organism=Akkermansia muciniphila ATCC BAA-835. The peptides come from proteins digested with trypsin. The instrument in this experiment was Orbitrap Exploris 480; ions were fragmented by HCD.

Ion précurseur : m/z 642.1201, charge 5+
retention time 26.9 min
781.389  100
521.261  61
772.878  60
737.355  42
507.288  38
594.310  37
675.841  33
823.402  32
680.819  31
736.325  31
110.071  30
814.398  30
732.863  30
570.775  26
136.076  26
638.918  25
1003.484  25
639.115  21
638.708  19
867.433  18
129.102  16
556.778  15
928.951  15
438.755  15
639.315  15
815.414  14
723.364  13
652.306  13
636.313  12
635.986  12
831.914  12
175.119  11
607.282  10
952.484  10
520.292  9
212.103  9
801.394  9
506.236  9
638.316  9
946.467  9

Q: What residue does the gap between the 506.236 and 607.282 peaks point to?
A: The peaks are 101.046 apart, matching threonine (T) with residue mass 101.048.

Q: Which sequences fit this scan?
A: ARYDTEPLGHYGLATPNYC(pam)HFTSPIRR - very likely

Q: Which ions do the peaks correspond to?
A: [(110.07, "immonium H"), (136.08, "immonium Y"), (175.12, "y1"), (212.10, "int. PN"), (438.76, "y7++"), (506.24, "b4"), (507.29, "y8++"), (521.26, "y12+++"), (570.78, "b10++"), (594.31, "y9++"), (607.28, "b5"), (638.71, "p-NH3^5"), (652.31, "b11++"), (675.84, "y10++"), (680.82, "b12++"), (732.86, "y11++"), (736.33, "b6"), (737.36, "b13++"), (772.88, "b14++"), (781.39, "y12++"), (814.40, "b15-H2O++"), (823.40, "b15++"), (831.91, "y13++"), (867.43, "y14++"), (928.95, "b17++"), (946.47, "b8"), (952.48, "y16++"), (1003.48, "b9")]

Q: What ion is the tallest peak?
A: The peak at m/z 781.389 is assigned to y12++, which represents the last 12 residues (PNYCHFTSPIRR), charge 2+.

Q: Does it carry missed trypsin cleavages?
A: 2, namely after R2 and R26.